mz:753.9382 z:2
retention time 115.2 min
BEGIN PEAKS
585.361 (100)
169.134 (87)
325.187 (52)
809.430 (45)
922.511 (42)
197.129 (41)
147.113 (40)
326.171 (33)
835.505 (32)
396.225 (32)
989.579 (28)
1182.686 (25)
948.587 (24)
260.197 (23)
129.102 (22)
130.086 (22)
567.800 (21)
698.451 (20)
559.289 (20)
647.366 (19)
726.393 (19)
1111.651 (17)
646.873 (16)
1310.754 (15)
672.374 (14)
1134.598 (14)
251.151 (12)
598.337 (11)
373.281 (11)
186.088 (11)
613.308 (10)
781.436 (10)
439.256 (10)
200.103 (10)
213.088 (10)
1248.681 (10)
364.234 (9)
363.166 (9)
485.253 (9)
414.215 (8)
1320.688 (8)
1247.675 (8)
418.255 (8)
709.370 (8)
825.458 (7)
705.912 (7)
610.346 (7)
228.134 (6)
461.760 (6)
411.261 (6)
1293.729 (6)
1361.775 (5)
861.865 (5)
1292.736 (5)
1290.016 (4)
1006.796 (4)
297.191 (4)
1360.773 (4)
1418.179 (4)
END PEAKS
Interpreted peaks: y5 = 585.361, a2 = 169.134, b3 = 325.187, b7 = 809.430, b8 = 922.511, b2 = 197.129, y1 = 147.113, int(IPD) = 326.171, y7 = 835.505, b4 = 396.225, y10 = 1182.686, y8 = 948.587, y2 = 260.197, y1-H2O = 129.102, y1-NH3 = 130.086, b10^2 = 567.800, y6 = 698.451, b5 = 559.289, y11-NH3^2 = 647.366, y9 = 1111.651, y11-H2O^2 = 646.873, y11 = 1310.754, b6 = 672.374, b10 = 1134.598, int(LH) = 251.151, y3 = 373.281, a7 = 781.436, int(IPDI) = 439.256, int(QA) = 200.103, int(PD) = 213.088, b11 M+1 = 1248.681, int(LHI) = 364.234, int(QAY) = 363.166, int(AYLH) = 485.253, int(YLH) = 414.215, b11 = 1247.675, y7^2 = 418.255, int(VQ) = 228.134, b8^2 = 461.760, y11-NH3 = 1293.729, b12 M+1 = 1361.775, y11-H2O = 1292.736, a3 = 297.191, b12 = 1360.773
Proposed peptide: PVQAYLHIPDIIK, firm, 99%
Calculated mass: 1505.8606 Da | Precursor error: +0.8 ppm | Bond coverage: 10 of 12 | Protein's organism: Homo sapiens | Precursor neutral mass: 1505.862 Da

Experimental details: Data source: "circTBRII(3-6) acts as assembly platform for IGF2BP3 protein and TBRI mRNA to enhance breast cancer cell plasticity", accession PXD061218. This one is from Homo sapiens. Conditions of this sample: strain: MDA-MB-231; material: cell lysate; extract: RNA pull-down with biotinylated antisense probe, on-bead tryptic digest. The digesting enzyme was trypsin. Fragmentation was carried out by HCD, with Orbitrap Exploris 480 as the instrument.